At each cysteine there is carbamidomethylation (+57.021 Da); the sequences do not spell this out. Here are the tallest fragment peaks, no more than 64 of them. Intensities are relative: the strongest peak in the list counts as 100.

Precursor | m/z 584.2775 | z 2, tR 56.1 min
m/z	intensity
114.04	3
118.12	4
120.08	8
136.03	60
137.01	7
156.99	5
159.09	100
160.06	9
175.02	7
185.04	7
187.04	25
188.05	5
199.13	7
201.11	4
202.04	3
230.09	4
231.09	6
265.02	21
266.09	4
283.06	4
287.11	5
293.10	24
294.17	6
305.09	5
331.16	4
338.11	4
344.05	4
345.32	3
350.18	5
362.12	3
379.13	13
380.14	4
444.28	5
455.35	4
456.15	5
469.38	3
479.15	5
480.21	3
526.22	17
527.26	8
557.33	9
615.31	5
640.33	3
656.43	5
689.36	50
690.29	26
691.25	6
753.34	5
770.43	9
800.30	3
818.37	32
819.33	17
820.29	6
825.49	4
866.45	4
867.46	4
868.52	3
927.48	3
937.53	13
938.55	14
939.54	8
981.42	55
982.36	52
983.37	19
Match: SVYEYFGFR, probability 99%
PTMs: none | Elemental formula: C57H74N12O15 | Share of listed intensity explained: 56% | Residues whose order the peaks leave open: S1-V2, G7-F8
Labelled peaks: 175.02 y1; 379.13 y3; 526.22 y4; 689.36 y5; 818.37 y6; 981.42 y7; 187.04 b2; 350.18 b3; 479.15 b4; 156.99 y1-H2O; 305.09 y2-NH3; 362.12 y3-NH3; 800.30 y6-H2O; 159.09 a2; 120.08 Imm-F; 136.03 Imm-Y; 380.14 y3 M+1; 690.29 y5 M+1; 819.33 y6 M+1

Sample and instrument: Sample organism: Saccharomyces cerevisiae. The sample: material: chromatin fraction. The peptides come from proteins digested with trypsin. Instrument: Orbitrap Fusion, HCD. The fragment scans are low resolution (about ±0.5 m/z).